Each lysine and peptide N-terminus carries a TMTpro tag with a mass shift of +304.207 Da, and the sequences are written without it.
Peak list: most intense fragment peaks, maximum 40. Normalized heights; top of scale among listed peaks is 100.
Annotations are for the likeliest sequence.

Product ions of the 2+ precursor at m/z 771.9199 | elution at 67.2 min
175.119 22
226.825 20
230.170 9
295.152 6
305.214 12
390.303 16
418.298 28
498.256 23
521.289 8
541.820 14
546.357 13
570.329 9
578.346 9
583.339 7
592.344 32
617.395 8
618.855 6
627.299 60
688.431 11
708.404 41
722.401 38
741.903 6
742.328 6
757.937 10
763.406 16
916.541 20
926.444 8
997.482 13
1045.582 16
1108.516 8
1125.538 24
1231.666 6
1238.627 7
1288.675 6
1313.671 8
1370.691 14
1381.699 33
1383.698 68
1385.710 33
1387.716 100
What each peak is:
- 175.119: y1
- 295.152: y2-NH3
- 305.214: tag ion
- 390.303: a1
- 418.298: b1
- 498.256: y3
- 546.357: b2
- 617.395: b3
- 627.299: y4
- 688.431: b4
- 742.328: y5
- 763.406: precursor-NH3 2+
- 916.541: b6
- 926.444: y7
- 997.482: y8
- 1045.582: b7
- 1108.516: y9-NH3
- 1125.538: y9
- 1231.666: b8
Candidate peptides:
1. IQAALDEWHR - high, 99%
Chemical formula: C63[13C]7H108N18[15N]2O19
Matched intensity: 40%
Cleavages seen: 9 of 9
Neutral mass: 1541.825 Da

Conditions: The enzyme used for digestion was trypsin. MS instrument: Orbitrap Fusion Lumos.